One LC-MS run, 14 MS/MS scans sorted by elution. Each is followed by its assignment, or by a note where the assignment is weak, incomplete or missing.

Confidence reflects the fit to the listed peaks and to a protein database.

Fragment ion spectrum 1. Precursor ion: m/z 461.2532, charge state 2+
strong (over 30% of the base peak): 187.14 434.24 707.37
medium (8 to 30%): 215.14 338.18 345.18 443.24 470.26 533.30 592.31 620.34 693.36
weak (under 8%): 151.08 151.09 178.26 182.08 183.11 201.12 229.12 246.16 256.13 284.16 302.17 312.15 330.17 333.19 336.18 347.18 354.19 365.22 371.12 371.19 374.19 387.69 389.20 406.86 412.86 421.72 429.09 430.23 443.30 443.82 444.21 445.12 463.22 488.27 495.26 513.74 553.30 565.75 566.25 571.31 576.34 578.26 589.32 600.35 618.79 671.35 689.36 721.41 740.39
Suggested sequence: TLSSVTSAR
Reliability: 0.99
Lower-ranked matches: none in contention
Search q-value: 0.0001
Protein's organism: Homo sapiens
Neutral mass: 920.492 Da
Residues whose order the peaks leave open: T1-L2, A8-R9
Interpreted peaks: 183.11 -> int. LS-H2O; 187.14 -> a2; 201.12 -> int. LS; 215.14 -> b2; 246.16 -> y2; 284.16 -> b3-H2O; 302.17 -> b3; 333.19 -> y3; 345.18 -> y7-H2O++; 354.19 -> y7++; 371.19 -> b4-H2O; 389.20 -> b4; 434.24 -> y4; 470.26 -> b5-H2O; 488.27 -> b5; 533.30 -> y5; 571.31 -> b6-H2O; 589.32 -> b6; 620.34 -> y6; 689.36 -> y7-H2O; 707.37 -> y7

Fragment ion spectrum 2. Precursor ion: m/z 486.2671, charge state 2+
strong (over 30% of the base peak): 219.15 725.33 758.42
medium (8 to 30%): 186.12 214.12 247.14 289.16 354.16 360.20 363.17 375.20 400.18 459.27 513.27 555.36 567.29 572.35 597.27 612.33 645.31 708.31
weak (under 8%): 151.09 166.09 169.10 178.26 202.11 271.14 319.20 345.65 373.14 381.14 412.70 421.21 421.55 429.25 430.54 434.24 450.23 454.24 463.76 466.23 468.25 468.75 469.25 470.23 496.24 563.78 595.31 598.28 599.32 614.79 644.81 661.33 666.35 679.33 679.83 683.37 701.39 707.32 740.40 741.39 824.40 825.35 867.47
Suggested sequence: NVGEIVQGR
Reliability: 0.40
Lower-ranked matches: NVGIEVQGR, probability 0.35
Two adjacent residues could be the other way round.
Neutral mass: 970.520 Da
Interpreted peaks for the first candidate: 186.12 -> a2; 214.12 -> b2; 271.14 -> b3; 360.20 -> y3; 400.18 -> b4; 429.25 -> y8++; 459.27 -> y4; 496.24 -> b5-NH3; 513.27 -> b5; 572.35 -> y5; 595.31 -> b6-NH3; 612.33 -> b6; 701.39 -> y6; 741.39 -> y7-NH3; 758.42 -> y7
Another precursor seems to contribute: FVQMM[Oxidation]TAK [z=2] - 247.14 -> b2; 319.20 -> y3; 375.20 -> b3; 466.23 -> y4; 597.27 -> y5; 725.33 -> y6; 824.40 -> y7

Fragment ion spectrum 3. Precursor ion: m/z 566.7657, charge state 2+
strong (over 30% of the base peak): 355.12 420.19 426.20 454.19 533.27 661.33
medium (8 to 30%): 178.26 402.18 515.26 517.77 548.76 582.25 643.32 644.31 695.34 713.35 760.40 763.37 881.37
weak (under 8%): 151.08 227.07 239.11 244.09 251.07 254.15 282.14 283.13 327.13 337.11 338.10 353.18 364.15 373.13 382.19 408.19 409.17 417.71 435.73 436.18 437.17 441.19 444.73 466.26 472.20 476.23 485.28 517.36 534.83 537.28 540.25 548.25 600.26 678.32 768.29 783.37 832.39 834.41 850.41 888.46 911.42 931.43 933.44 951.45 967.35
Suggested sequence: EDQVQIHTY
Reliability: 0.99
Lower-ranked matches: none in contention
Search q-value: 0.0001
Protein's organism: Homo sapiens
Neutral mass: 1131.517 Da
Residues whose order the peaks leave open: E1-D2
Interpreted peaks: 227.07 -> b2-H2O; 239.11 -> int. HT; 244.09 -> int. DQ; 283.13 -> y2; 355.12 -> b3-H2O; 373.13 -> b3; 402.18 -> y3-H2O; 420.19 -> y3; 435.73 -> y7-H2O++; 444.73 -> y7++; 454.19 -> b4-H2O; 472.20 -> b4; 476.23 -> b8++; 515.26 -> y4-H2O; 533.27 -> y4; 582.25 -> b5-H2O; 600.26 -> b5; 643.32 -> y5-H2O; 644.31 -> y5-NH3; 661.33 -> y5; 695.34 -> b6-H2O; 713.35 -> b6; 760.40 -> y6; 832.39 -> b7-H2O; 850.41 -> b7; 888.46 -> y7; 933.44 -> b8-H2O; 951.45 -> b8

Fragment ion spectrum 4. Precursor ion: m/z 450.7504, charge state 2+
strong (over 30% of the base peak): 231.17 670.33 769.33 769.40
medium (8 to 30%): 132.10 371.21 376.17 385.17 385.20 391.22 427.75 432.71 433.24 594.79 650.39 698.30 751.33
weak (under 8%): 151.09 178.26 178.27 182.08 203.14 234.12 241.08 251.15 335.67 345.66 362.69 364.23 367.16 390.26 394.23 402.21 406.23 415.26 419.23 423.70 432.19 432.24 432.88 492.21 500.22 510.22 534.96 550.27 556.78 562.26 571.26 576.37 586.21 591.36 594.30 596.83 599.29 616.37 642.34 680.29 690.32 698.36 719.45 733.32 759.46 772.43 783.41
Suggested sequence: AGAYHAVVL
Reliability: 0.99
Lower-ranked matches: none in contention
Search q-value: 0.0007
Protein's organism: Homo sapiens
Neutral mass: 899.486 Da
Residues whose order the peaks leave open: A1-G2, A3-H5
Interpreted peaks: 132.10 -> y1; 231.17 -> y2; 335.67 -> b7++; 385.20 -> b8++; 500.22 -> b5; 571.26 -> b6; 670.33 -> b7; 769.40 -> b8; 772.43 -> y7
Another precursor seems to contribute: EEGPPSTAI [z=2] - 203.14 -> y2; 391.22 -> y4; 510.22 -> b5; 642.34 -> y7; 698.30 -> b7; 769.33 -> b8

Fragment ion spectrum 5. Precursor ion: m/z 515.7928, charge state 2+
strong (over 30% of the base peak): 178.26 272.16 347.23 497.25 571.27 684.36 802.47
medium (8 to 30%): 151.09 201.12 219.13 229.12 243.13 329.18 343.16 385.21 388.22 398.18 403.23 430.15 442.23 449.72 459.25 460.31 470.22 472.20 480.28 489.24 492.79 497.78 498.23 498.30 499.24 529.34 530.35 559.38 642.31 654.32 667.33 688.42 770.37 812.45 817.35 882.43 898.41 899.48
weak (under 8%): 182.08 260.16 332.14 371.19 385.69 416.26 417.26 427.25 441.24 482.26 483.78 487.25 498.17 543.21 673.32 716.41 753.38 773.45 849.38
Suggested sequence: VENEVIKSL
Reliability: 0.99
Lower-ranked matches: none in contention
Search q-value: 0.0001
Protein's organism: Homo sapiens
Neutral mass: 1029.571 Da
Residues whose order the peaks leave open: V1-E2
Interpreted peaks: 201.12 -> a2; 219.13 -> y2; 229.12 -> b2; 343.16 -> b3; 347.23 -> y3; 441.24 -> b8-H2O++; 460.31 -> y4; 472.20 -> b4; 559.38 -> y5; 571.27 -> b5; 667.33 -> b6-NH3; 684.36 -> b6; 688.42 -> y6; 802.47 -> y7; 812.45 -> b7; 899.48 -> b8

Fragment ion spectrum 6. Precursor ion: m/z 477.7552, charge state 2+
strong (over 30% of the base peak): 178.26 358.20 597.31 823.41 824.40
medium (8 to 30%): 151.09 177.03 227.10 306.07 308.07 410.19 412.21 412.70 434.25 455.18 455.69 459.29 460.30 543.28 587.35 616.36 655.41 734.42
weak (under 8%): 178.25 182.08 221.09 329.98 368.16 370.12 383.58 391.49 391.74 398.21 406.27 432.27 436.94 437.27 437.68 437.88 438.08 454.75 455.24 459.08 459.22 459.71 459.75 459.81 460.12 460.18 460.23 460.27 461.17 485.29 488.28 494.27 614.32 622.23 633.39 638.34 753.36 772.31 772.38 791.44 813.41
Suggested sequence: YGFVREAL
Reliability: 0.90
Lower-ranked matches: none in contention
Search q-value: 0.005
Protein's organism: Homo sapiens
Neutral mass: 953.496 Da
Residues whose order the peaks leave open: R5-A7
Interpreted peaks: 221.09 -> b2; 368.16 -> b3; 412.21 -> b7++; 488.28 -> y4; 587.35 -> y5; 734.42 -> y6; 791.44 -> y7; 823.41 -> b7

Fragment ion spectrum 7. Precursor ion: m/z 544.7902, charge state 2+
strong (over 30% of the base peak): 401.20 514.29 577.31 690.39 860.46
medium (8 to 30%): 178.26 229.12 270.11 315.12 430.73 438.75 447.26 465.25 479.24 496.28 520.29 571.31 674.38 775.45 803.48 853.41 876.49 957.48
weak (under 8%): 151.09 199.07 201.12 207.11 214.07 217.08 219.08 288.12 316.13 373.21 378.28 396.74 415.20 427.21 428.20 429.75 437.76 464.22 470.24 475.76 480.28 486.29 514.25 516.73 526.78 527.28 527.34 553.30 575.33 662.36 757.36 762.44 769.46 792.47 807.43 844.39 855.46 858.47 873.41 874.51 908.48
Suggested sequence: VEWEGRSLL
Reliability: 0.99
Lower-ranked matches: none in contention
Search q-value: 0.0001
Protein's organism: Homo sapiens
Neutral mass: 1087.566 Da
Residues whose order the peaks leave open: V1-E2, E4-R6
Interpreted peaks: 201.12 -> a2; 229.12 -> b2; 415.20 -> b3; 430.73 -> y7++; 470.24 -> b8-H2O++; 479.24 -> b8++; 674.38 -> y6; 757.36 -> b6; 844.39 -> b7; 860.46 -> y7; 957.48 -> b8

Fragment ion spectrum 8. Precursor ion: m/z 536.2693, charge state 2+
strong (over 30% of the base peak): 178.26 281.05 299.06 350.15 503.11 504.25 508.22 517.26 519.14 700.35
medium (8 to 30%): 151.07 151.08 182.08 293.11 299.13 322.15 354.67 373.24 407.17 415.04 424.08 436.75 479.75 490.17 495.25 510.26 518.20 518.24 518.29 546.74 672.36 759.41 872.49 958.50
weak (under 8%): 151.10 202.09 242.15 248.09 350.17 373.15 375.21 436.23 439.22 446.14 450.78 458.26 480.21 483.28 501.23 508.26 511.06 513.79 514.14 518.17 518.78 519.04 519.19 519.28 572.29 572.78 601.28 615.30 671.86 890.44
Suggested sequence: unidentified
Neutral mass: 1070.524 Da

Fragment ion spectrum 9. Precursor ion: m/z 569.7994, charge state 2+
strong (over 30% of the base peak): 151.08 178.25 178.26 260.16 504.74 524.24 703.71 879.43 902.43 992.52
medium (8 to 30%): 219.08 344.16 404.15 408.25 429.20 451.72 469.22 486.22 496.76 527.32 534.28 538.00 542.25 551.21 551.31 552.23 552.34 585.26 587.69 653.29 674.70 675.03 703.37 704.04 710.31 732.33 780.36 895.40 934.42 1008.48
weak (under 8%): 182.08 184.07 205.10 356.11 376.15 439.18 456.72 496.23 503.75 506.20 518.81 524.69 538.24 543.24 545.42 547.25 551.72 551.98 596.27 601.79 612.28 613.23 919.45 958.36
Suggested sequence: no confident match
Neutral mass: 1137.584 Da

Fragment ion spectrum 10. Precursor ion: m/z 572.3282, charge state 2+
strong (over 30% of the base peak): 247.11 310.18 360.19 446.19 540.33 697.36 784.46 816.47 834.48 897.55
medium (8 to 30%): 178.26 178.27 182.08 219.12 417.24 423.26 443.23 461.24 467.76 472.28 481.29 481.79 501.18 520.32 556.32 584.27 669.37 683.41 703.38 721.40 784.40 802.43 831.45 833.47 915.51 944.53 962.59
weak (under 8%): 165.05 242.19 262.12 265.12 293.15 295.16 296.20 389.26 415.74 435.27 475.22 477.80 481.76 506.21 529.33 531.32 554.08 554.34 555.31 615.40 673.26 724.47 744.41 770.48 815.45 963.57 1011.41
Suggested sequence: M[Oxidation]VLTIFIKY
Reliability: 0.99
Lower-ranked matches: none in contention
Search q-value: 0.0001
Protein's organism: Homo sapiens
Neutral mass: 1142.642 Da
Residues whose order the peaks leave open: M1-V2, I5-F6
Interpreted peaks: 182.08 -> y1; 219.12 -> a2; 242.19 -> int. IK; 247.11 -> b2; 293.15 -> y2-NH3; 296.20 -> b3-CH4SO; 310.18 -> y2; 360.19 -> b3; 389.26 -> int. FIK; 423.26 -> y3; 443.23 -> b4-H2O; 461.24 -> b4; 481.79 -> b8++; 540.33 -> prec-CH4SO++; 683.41 -> y5; 703.38 -> b6-H2O; 721.40 -> b6; 770.48 -> b7-CH4SO; 784.46 -> y6; 816.47 -> b7-H2O; 834.48 -> b7; 897.55 -> y7

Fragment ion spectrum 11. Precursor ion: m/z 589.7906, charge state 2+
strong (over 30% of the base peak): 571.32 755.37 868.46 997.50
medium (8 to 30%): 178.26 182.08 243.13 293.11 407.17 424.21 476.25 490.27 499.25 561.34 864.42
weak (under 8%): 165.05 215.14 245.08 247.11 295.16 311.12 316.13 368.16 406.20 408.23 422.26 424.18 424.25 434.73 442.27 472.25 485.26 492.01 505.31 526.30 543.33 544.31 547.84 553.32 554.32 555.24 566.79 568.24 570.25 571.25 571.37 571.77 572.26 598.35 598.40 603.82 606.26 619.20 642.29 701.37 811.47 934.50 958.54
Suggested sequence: DEFHLILEY
Reliability: 0.99
Lower-ranked matches: none in contention
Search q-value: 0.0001
Protein's organism: Homo sapiens
Neutral mass: 1177.567 Da
Residues whose order the peaks leave open: D1-E2, F3-L5
Interpreted peaks: 182.08 -> y1; 215.14 -> int. LE-CO; 243.13 -> int. LE; 245.08 -> b2; 293.11 -> y2-H2O; 311.12 -> y2; 406.20 -> y3-H2O; 424.21 -> y3; 434.73 -> b7++; 499.25 -> b8++; 642.29 -> b5; 755.37 -> b6; 868.46 -> b7; 934.50 -> y7; 997.50 -> b8

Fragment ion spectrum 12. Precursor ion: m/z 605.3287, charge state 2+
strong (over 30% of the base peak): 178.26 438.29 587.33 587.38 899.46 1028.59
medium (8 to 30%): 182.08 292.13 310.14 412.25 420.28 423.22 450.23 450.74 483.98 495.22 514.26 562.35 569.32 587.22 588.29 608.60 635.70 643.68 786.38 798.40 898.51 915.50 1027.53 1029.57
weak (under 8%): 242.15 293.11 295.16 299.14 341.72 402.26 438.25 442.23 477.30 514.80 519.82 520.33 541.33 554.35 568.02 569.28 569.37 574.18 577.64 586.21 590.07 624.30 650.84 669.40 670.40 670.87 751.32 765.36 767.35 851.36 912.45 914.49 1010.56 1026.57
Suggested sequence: IALNPTGTFLY
Reliability: 0.90
Lower-ranked matches: none in contention
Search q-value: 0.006
Protein's organism: Homo sapiens
Neutral mass: 1208.643 Da
Residues whose order the peaks leave open: I1-L3, P5-T8
Interpreted peaks: 182.08 -> y1; 295.16 -> y2; 412.25 -> b4; 442.23 -> y3; 798.40 -> y7; 912.45 -> y8; 915.50 -> b9; 1010.56 -> b10-H2O; 1028.59 -> b10

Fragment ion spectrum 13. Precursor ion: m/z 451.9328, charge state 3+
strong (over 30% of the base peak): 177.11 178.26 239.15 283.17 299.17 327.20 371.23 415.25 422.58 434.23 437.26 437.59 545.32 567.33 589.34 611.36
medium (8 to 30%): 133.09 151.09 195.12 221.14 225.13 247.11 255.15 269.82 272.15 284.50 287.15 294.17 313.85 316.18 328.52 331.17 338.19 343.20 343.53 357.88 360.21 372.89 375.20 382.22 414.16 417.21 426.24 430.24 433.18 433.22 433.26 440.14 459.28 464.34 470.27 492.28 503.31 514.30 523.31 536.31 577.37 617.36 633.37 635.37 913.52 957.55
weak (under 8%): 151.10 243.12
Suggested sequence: none found
Neutral mass: 1352.777 Da

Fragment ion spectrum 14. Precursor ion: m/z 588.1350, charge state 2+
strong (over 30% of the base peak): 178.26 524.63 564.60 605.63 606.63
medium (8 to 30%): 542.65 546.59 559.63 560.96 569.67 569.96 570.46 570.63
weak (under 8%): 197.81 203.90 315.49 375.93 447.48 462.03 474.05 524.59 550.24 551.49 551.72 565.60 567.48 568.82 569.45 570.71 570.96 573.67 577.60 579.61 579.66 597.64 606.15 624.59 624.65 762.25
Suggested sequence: no confident match
Neutral mass: 1174.255 Da

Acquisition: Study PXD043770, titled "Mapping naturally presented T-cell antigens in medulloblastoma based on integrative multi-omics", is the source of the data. The biological source of the sample is Homo sapiens. Sample conditions: material: brain tumor tissue; clinical group: medulloblastoma; extract: HLA class I immunoprecipitation (W6/32). No protease was used to prepare these peptides. The instrument was Orbitrap Fusion Lumos, and the fragmentation method was CID.